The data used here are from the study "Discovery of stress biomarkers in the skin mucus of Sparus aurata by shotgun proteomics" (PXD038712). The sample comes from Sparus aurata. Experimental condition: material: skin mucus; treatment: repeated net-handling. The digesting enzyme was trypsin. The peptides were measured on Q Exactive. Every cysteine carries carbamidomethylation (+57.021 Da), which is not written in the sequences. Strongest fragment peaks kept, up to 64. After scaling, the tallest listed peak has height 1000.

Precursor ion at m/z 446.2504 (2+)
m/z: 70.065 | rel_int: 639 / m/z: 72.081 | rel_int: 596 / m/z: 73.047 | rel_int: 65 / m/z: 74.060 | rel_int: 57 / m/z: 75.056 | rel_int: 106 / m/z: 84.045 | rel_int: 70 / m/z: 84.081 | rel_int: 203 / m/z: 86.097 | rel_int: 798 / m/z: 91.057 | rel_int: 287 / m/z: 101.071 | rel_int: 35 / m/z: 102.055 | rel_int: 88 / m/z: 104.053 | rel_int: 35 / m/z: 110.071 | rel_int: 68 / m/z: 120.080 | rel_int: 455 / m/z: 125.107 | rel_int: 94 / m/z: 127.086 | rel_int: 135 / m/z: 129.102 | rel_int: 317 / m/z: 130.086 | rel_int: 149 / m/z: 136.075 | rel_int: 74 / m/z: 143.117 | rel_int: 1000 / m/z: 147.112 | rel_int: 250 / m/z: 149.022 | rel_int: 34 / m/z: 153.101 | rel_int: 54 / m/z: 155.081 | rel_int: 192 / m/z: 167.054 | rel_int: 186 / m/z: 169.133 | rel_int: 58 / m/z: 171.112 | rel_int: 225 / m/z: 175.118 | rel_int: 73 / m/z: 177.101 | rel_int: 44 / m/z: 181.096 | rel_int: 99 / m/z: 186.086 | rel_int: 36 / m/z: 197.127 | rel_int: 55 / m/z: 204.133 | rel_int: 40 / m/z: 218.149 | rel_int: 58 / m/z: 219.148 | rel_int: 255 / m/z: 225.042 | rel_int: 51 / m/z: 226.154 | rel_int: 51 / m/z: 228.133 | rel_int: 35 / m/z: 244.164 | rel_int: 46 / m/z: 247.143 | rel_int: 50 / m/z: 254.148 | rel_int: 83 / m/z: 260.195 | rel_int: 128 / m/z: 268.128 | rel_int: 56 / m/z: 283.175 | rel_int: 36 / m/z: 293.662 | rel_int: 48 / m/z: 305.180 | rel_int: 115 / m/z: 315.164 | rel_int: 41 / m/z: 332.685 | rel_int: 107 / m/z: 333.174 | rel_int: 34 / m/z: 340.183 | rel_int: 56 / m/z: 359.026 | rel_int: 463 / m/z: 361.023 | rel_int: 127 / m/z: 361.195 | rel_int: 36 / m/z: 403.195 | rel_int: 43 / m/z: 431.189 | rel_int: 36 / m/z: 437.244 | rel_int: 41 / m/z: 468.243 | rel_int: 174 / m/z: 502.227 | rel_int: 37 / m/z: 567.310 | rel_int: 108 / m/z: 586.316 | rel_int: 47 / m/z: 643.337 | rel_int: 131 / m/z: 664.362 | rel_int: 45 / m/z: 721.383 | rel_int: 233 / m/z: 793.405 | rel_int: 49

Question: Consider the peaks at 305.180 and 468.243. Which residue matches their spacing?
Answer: The peaks are 163.063 apart, matching tyrosine (Y) with residue mass 163.063.

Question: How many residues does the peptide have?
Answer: Residues: 9.

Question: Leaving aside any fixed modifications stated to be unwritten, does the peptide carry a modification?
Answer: No, none.

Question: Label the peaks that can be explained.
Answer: 147.112 is y1 +K | 218.149 is y2 +A | 305.180 is y3 +S | 468.243 is y4 +Y | 567.310 is y5 +V | 664.362 is y6 +P | 332.685 is y6²⁺ | 721.383 is y7 +G | 361.195 is y7²⁺ | 171.112 is b2 +GI | 228.133 is b3 +G | 129.102 is y1-H2O | 130.086 is y1-NH3 | 153.101 is b2-H2O | 143.117 is a2 | 437.244 is parent-H2O²⁺ | 127.086 is int(GP-CO) | 155.081 is int(GP) | 169.133 is int(PV-CO) | 197.127 is int(PV) | 254.148 is int(GPV) | 70.065 is imm P | 72.081 is imm V | 84.081 is imm K-NH3 | 86.097 is imm L/I | 136.075 is imm Y

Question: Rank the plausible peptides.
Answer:
1) GIGPVYSAK | secure, 99%

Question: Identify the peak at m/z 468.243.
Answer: That's y4 at m/z 468.243, in other words the last 4 residues (YSAK), charge 1+.